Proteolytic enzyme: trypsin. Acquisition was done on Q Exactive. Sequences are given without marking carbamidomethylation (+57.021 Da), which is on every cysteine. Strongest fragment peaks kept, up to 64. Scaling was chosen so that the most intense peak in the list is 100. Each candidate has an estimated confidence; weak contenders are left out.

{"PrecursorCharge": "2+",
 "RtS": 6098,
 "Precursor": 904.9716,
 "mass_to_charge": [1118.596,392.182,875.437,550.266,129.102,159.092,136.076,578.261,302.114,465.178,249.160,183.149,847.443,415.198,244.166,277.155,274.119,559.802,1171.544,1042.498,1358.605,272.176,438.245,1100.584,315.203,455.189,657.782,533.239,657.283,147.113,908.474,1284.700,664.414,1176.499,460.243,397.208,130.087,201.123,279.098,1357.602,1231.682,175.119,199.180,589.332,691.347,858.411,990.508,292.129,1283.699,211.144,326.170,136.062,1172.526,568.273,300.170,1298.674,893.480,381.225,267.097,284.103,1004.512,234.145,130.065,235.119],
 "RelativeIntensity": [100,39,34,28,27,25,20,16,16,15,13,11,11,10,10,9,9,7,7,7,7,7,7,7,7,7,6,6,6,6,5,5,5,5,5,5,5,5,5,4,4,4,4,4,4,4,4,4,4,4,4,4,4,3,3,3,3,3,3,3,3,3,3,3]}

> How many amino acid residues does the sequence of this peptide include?
Its length is 15 residues.

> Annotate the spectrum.
129.102 y1-H2O
130.087 y1-NH3
136.076 Imm-Y
147.113 y1
159.092 Imm-W
183.149 IP-CO internal
211.144 IP internal
235.119 HP internal
244.166 y2
249.160 a2
272.176 WI-CO internal
274.119 DW-CO internal
277.155 b2
279.098 YD internal
300.170 WI internal
302.114 DW internal
381.225 y3
392.182 b3
415.198 DWI internal
438.245 y4
455.189 PQND internal
465.178 YDW internal
550.266 a4
559.802 y10++
568.273 PQNDL internal
578.261 b4
664.414 y6
691.347 b5
893.480 y8
1004.512 y9-NH3
1100.584 y10-H2O
1118.596 y10
1231.682 y11

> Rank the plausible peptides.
{"IYDWIPQNDLLGHPK": "confident, 99%"}

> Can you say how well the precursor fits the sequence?
Taking 904.9701 as the calculated m/z, the error equals +1.6 ppm.

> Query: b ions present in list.
b2, b3, b4 and b5.

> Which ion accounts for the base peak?
The peak at m/z 1118.596 is y10: the last 10 residues (PQNDLLGHPK), charge 1+.

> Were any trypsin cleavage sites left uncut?
There are none.